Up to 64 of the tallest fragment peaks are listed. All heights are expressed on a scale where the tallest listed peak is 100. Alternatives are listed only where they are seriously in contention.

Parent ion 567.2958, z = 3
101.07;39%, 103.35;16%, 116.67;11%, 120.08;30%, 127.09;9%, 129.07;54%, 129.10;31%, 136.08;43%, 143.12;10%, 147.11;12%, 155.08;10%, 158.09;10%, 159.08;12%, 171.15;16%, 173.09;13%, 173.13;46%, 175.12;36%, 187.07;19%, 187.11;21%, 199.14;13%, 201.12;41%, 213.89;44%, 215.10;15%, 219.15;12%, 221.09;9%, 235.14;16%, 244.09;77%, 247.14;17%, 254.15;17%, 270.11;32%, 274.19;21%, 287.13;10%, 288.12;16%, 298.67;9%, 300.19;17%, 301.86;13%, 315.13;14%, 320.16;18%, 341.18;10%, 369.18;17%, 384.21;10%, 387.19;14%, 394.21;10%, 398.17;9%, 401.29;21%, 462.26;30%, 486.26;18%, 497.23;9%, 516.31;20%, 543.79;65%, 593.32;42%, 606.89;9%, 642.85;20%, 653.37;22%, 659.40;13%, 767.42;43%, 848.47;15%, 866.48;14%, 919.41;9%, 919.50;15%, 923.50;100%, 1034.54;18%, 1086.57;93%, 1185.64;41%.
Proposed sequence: GADATVVYGVNHDILR, probability 99%
Modifications: none; Molecular formula: C74H118N22O24; Calculated monoisotopic mass: 1698.8689 Da; Error: -2.0 ppm; Share of listed intensity explained: 74%; Cleavages seen: 13 of 15; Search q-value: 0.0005; Measured neutral mass: 1698.866 Da; Stretches of unproven order: G1-A2
Labelled peaks: a2 101.07; b2 129.07; imm Y 136.08; internal AT-H2O 155.08; y1-NH3 158.09; internal AD-CO 159.08; internal VV-CO 171.15; internal AT 173.09; internal TV-CO 173.13; y1 175.12; internal AD 187.07; internal VV 199.14; internal TV 201.12; internal YG 221.09; b3 244.09; internal DAT-H2O 270.11; a4 287.13; internal DAT 288.12; internal TVV 300.19; b4 315.13; internal VYG 320.16; y6 2+ 384.21; internal DATV 387.19; b5-H2O 398.17; y3 401.29; y8 2+ 462.26; y13 3+ 486.26; b6-H2O 497.23; y4 516.31; y9 2+ 543.79; y10 2+ 593.32; y11 2+ 642.85; y5 653.37; y6 767.42; y7-H2O 848.47; y7 866.48; y8 923.50; y9 1086.57; y10 1185.64

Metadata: For digestion, trypsin was used. Instrument | Q Exactive HF.